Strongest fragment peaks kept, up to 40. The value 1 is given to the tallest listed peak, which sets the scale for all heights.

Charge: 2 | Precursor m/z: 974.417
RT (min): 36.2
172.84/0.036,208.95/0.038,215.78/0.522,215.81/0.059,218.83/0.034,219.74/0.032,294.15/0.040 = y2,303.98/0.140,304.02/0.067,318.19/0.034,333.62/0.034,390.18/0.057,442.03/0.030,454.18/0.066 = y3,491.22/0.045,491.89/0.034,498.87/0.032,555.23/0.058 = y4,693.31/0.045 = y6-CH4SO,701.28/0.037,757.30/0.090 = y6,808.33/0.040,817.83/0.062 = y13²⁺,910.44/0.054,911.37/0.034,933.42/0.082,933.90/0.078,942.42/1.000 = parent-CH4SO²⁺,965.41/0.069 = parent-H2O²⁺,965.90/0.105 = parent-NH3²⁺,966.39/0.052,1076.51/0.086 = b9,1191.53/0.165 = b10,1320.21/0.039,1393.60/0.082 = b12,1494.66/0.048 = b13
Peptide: LAEQAERYDDMATC[Carbamidomethyl]M[Oxidation]K
Probability: 0.90
Not ruled out: none in contention
Mods: carbamidomethylation on C14 and oxidation on M15
Theoretical neutral mass: 1946.8172 Da
Explained intensity: 54%
Bonds covered: 6 of 15
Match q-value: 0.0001
Taxon: Bos taurus
Order not shown by the fragments: L1-E3, Q4-D9, M11-A12, M15-K16

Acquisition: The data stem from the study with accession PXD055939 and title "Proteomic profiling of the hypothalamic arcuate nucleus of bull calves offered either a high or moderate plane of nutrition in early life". Derived from Bos taurus. Conditions of this sample: material: hypothalamic arcuate nucleus. The digestion used trypsin. Run on Q Exactive HF, fragmented with HCD.